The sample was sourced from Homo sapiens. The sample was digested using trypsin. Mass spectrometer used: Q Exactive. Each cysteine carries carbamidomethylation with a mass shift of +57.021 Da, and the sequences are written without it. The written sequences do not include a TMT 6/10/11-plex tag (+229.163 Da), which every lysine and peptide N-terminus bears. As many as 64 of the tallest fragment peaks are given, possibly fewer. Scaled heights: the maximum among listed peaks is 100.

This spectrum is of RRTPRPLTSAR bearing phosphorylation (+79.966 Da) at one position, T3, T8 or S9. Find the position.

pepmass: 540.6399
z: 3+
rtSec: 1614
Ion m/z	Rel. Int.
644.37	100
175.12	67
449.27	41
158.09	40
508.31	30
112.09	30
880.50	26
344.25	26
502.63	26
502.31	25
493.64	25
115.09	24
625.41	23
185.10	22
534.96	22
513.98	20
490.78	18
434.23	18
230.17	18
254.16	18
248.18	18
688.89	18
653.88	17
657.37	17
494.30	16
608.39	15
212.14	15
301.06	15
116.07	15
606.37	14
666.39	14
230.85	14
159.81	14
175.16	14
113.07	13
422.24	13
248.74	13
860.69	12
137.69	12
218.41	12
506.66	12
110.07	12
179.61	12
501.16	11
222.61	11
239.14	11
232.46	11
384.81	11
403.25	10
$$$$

The signal assigned to y4 at 434.23 and y8++ at 449.27 is compatible with T3 and not with T8. Ion(s) y4 at 434.23, y8++ at 449.27 and y6 at 644.37: match for T3, no match for S9. The site is T3, that is, RRT(ph)PRPLTSAR.

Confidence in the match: confident
Fragment assignments: y1 = 175.12 | y4 = 434.23 | y6 = 644.37 | y8++ = 449.27 | y1-NH3 = 158.09 | y8-NH3 = 880.50 | y9-H3PO4++ = 490.78 | b3-H3PO4 = 625.41 | precursor-NH3+++ = 534.96 | imm R-NH3 = 112.09 | whole tag = 230.17